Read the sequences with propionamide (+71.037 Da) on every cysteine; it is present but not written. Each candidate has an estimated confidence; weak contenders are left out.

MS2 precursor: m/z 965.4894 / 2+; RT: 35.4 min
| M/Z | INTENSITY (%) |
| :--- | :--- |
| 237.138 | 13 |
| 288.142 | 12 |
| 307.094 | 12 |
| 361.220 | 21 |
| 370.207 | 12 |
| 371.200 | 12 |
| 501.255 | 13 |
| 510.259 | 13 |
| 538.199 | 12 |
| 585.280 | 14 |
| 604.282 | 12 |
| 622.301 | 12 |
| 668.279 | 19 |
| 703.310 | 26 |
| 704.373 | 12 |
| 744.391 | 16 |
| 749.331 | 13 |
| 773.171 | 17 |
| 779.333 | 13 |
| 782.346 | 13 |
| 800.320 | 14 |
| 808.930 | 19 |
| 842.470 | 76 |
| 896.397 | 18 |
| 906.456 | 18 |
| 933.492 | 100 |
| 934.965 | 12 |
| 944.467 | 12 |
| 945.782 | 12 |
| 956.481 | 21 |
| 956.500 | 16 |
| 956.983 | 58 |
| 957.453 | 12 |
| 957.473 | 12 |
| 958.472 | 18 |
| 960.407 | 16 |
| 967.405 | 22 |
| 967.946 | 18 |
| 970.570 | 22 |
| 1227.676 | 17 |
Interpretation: EGQQLM[Oxidation]QEKPELAASVR
Probability: 90%
Modified residues: oxidation on M6
Formula: C80H136N24O29S
Theoretical neutral mass: 1928.9626 Da
Explained intensity: 48%
Backbone bonds with an ion: 5 of 16
Protein match: Spectrin beta chain, non-erythrocytic 4 (SPTBN4, Q9H254)
Measured neutral mass: 1928.964 Da
Assignments:
mz,ion
361.220,y3
370.207,internal QQL
703.310,b6
744.391,y13++
842.470,y8
933.492,parent-CH4SO++
956.481,parent-H2O++
956.983,parent-NH3++
960.407,b8
970.570,y9
1227.676,y11

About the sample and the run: Organism of origin: Homo sapiens. Sample details: material: cerebral cortex; clinical group: chronic traumatic encephalopathy; extract: sarkosyl-insoluble fraction. The protein sample was treated with trypsin for digestion. Instrument | timsTOF Pro.